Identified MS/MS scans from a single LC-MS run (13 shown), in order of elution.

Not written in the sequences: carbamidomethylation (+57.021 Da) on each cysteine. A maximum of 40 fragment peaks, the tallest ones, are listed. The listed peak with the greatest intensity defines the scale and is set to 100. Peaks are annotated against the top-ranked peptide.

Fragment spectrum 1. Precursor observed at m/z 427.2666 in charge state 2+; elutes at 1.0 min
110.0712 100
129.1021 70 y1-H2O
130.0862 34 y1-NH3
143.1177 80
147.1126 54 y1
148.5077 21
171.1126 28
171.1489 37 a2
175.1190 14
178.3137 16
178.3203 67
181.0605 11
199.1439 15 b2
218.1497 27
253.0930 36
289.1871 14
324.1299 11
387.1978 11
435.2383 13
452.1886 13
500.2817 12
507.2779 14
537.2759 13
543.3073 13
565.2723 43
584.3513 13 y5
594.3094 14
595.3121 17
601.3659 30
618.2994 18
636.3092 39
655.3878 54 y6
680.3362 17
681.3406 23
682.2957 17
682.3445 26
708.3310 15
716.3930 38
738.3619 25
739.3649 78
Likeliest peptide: VVASPRPK
How sure: 90%
Runners-up: none
Mods: none
Monoisotopic mass: 852.5181 Da
Explained intensity: 23%
Measured neutral mass: 852.519 Da
Stretches of unproven order: S4-P7

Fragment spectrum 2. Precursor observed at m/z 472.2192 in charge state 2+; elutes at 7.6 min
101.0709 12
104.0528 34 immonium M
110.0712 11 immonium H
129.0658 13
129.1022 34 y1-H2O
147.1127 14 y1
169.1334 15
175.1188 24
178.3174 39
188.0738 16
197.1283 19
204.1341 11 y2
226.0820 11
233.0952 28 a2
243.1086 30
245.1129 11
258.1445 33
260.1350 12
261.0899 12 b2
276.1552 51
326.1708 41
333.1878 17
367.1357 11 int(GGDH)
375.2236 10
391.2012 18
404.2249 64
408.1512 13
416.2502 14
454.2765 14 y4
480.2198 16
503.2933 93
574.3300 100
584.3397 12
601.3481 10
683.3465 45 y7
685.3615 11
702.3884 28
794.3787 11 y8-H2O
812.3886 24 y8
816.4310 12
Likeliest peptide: MEGGDHIGK
How sure: 98%
Runners-up: none
Mods: none
Monoisotopic mass: 942.4229 Da
Explained intensity: 25%
Measured neutral mass: 942.424 Da
Stretches of unproven order: G3-D5, H6-I7

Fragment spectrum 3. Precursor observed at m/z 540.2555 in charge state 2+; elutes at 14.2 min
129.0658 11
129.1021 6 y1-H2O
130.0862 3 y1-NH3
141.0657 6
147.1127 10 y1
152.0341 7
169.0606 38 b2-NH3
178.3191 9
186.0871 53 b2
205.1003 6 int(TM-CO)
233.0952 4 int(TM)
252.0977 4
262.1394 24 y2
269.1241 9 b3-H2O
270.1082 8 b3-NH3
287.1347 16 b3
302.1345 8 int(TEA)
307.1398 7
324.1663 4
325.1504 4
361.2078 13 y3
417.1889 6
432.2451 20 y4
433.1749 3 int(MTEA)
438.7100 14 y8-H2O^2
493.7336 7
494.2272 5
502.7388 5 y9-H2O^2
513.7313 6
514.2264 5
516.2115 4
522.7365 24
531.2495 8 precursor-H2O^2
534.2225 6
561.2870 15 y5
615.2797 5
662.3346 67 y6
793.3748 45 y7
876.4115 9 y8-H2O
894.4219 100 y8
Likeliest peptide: GQTMTEAVDK
How sure: 99%
Runners-up: none
Mods: none
Monoisotopic mass: 1078.4965 Da
Explained intensity: 80%
Measured neutral mass: 1078.496 Da
Stretches of unproven order: G1-Q2

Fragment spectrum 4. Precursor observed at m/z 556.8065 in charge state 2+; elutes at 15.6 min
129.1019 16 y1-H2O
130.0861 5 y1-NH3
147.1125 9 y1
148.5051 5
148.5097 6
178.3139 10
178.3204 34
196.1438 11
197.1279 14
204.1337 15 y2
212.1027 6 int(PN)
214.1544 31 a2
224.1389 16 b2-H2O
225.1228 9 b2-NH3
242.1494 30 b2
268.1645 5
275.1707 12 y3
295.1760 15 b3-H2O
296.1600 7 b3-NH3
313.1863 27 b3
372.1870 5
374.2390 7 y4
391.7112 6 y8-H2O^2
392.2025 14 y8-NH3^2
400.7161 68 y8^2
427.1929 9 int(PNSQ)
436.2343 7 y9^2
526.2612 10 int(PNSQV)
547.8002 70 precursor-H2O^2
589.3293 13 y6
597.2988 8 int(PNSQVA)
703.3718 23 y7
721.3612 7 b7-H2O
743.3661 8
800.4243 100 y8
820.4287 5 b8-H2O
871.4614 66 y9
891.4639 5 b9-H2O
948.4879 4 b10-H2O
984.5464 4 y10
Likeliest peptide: QLAPNSQVAGK
How sure: 99%
Runners-up: none
Mods: none
Monoisotopic mass: 1111.5986 Da
Explained intensity: 86%
Measured neutral mass: 1111.598 Da
Stretches of unproven order: S6-Q7

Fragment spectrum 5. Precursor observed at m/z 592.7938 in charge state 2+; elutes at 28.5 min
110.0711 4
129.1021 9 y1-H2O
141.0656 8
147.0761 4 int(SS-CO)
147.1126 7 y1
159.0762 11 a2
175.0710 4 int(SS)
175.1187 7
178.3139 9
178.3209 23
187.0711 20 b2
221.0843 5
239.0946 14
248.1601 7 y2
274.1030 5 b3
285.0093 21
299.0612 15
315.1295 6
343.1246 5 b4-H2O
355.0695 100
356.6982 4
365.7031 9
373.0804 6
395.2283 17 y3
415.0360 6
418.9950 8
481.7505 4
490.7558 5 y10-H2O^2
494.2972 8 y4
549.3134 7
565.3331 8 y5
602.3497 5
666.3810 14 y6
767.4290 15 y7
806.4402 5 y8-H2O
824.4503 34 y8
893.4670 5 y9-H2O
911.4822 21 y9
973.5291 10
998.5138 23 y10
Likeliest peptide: ADSSGTTAVFTK
How sure: 99%
Runners-up: none
Mods: none
Monoisotopic mass: 1183.5721 Da
Explained intensity: 46%
Measured neutral mass: 1183.573 Da
Stretches of unproven order: A1-D2

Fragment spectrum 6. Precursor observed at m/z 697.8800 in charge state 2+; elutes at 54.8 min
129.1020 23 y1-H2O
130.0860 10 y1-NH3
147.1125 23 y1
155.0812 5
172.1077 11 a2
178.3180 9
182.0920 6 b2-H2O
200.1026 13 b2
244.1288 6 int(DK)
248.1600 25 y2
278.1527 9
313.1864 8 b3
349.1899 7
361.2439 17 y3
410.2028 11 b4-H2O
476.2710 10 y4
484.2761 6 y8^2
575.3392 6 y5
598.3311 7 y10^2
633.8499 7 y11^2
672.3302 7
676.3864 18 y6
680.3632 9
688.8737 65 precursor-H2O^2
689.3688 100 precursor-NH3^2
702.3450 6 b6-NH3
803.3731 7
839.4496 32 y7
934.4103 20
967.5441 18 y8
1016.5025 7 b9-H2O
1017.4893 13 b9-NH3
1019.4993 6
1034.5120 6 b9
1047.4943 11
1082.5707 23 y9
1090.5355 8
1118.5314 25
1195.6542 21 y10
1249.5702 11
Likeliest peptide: QALDKYTVDLTK
How sure: 99%
Runners-up: none
Mods: none
Monoisotopic mass: 1393.7453 Da
Explained intensity: 79%
Measured neutral mass: 1393.745 Da
Stretches of unproven order: none

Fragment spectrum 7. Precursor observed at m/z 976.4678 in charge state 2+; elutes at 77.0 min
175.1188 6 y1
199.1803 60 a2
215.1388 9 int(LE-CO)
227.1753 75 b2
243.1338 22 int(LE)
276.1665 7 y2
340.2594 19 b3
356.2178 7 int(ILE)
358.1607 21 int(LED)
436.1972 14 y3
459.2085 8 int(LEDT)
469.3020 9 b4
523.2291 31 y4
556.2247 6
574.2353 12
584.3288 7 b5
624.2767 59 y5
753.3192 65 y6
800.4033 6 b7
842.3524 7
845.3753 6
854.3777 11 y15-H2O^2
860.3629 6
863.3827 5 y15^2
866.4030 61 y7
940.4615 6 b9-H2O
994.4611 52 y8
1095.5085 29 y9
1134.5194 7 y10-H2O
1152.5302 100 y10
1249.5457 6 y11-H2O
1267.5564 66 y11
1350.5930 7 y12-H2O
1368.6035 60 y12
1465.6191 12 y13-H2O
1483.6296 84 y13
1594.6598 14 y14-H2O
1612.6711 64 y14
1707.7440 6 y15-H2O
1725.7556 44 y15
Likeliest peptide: LILEDTDGTQLETSCTR
How sure: 99%
Runners-up: none
Mods: only the fixed ones
Monoisotopic mass: 1950.9204 Da
Explained intensity: 97%
Measured neutral mass: 1950.921 Da
Stretches of unproven order: none

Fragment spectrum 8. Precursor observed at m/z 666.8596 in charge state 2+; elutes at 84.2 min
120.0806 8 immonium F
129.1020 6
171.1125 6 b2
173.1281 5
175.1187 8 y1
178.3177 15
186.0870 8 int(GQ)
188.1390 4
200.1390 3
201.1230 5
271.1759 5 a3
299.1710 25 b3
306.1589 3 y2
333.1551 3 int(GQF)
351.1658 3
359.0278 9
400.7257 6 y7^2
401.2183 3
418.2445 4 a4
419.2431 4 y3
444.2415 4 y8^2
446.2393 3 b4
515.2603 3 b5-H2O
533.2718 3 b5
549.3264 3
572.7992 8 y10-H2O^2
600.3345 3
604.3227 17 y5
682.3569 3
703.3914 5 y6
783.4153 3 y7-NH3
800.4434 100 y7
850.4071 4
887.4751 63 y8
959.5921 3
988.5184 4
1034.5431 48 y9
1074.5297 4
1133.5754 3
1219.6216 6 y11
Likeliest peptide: LGQFSPVGQIMR
How sure: 99%
Runners-up: none
Mods: none
Monoisotopic mass: 1331.7020 Da
Explained intensity: 81%
Measured neutral mass: 1331.705 Da
Stretches of unproven order: G8-Q9

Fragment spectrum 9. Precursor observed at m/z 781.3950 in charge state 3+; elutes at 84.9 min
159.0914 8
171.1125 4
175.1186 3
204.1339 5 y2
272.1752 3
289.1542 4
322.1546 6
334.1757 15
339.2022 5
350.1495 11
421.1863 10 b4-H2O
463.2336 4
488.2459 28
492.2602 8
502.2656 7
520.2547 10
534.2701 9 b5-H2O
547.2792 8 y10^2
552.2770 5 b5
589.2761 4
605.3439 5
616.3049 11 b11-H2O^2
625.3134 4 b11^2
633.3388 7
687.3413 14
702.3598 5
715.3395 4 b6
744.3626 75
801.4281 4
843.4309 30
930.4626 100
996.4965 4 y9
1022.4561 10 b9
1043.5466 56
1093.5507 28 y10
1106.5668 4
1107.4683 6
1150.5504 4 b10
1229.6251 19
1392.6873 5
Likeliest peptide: VDSHLYSGYKVPSNYDSLIGK
How sure: 90%
Runners-up: none
Mods: none
Monoisotopic mass: 2341.1590 Da
Explained intensity: 19%
Measured neutral mass: 2341.163 Da
Stretches of unproven order: V1-L5, S7-Y9, S13-I19, G20-K21
Looks chimeric with: VAYWLSVGAQPSER, charge 2, m/z 781.90; its peaks: b2 171.1125, y1 175.1186, b3 334.1757, y4 488.2459, b4 520.2547, b5 633.3388, y6 687.3413, y7 744.3626, y8 843.4309, y9 930.4626, y10 1043.5466, y11 1229.6251, y12 1392.6873

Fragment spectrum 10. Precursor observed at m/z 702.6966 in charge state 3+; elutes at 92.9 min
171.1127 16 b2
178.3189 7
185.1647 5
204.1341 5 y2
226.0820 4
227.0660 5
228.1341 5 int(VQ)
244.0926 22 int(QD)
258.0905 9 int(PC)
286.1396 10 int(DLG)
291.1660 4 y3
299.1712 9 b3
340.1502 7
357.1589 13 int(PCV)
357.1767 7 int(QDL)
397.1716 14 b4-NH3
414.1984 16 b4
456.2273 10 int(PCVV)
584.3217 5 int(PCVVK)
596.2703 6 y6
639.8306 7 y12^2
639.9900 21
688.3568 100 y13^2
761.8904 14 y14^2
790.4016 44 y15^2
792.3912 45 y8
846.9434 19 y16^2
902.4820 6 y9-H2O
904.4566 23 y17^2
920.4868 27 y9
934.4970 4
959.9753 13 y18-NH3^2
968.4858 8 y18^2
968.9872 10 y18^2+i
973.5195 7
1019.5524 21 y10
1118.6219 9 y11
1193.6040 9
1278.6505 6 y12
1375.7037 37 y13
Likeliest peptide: AVQDLGFPCVVKPVMSSSGK
How sure: 98%
Runners-up: none
Mods: only the fixed ones
Monoisotopic mass: 2105.0649 Da
Explained intensity: 89%
Measured neutral mass: 2105.068 Da
Stretches of unproven order: A1-V2, P13-V14, M15-S17, G19-K20

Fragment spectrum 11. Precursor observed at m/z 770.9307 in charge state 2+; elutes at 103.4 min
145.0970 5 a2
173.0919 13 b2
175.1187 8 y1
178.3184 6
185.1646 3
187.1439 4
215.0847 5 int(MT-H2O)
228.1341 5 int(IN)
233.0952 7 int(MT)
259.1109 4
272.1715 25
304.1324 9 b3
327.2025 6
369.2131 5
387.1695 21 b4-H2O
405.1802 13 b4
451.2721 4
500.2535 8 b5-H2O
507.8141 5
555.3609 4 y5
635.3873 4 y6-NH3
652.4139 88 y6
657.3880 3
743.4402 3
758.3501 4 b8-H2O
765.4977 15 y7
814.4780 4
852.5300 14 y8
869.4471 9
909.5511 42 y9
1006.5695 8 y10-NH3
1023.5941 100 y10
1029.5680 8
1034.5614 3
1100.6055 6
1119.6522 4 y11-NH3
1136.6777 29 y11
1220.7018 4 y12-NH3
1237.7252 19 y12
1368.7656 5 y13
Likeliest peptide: TAMTINGSLPGPLLR
How sure: 90%
Runners-up: TAMTINGSLPGPILR (prob. 10%)
The sequence fits with Ile and with Leu.
Mods: none
Monoisotopic mass: 1539.8443 Da
Explained intensity: 81%
Measured neutral mass: 1539.847 Da
Stretches of unproven order: T1-A2, G11-L14

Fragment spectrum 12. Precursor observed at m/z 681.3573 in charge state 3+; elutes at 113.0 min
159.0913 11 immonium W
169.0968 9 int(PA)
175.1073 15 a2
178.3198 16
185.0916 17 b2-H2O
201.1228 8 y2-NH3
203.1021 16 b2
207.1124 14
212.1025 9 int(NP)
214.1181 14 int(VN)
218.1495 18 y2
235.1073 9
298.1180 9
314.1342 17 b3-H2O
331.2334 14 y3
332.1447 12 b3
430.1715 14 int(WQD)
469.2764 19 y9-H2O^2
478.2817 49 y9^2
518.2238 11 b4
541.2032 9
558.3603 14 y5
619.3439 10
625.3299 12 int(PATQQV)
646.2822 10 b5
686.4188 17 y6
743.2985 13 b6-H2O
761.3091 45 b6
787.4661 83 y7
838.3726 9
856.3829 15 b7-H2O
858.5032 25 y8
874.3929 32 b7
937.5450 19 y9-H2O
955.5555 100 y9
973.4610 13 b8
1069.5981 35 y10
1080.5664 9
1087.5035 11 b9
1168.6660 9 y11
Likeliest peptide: TTEWQDIVNPATQQVLAK
How sure: 99%
Runners-up: none
Mods: none
Monoisotopic mass: 2041.0480 Da
Explained intensity: 89%
Measured neutral mass: 2041.050 Da
Stretches of unproven order: Q14-V15, A17-K18

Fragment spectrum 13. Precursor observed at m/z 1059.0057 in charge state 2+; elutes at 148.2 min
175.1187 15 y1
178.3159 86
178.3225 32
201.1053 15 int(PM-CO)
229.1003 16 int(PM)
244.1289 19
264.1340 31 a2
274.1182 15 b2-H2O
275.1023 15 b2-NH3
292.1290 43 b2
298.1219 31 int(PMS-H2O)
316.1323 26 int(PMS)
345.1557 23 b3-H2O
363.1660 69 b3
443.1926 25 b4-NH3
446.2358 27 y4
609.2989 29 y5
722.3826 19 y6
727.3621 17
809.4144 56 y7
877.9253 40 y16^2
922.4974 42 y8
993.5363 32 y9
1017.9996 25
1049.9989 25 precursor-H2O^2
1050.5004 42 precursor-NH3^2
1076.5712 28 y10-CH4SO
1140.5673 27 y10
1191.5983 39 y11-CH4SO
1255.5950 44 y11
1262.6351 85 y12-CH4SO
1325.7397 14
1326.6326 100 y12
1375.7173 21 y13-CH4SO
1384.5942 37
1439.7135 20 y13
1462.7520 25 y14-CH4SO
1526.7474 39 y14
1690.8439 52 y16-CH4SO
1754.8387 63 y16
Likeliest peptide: QYAPMSIADM[+15.9949]ALSLYAAER
How sure: 95%
Runners-up: none
Mods: oxidation on M10
Monoisotopic mass: 2115.9969 Da
Explained intensity: 84%
Measured neutral mass: 2115.997 Da
Stretches of unproven order: Q1-Y2, P4-M5, A16-E18

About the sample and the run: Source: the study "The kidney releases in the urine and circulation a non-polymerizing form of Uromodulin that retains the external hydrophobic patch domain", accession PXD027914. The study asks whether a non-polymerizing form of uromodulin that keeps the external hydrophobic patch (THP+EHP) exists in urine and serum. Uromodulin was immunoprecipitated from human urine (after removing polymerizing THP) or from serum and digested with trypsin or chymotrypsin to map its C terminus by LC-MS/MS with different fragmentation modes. Cleaved with trypsin. Ions fragmented via HCD.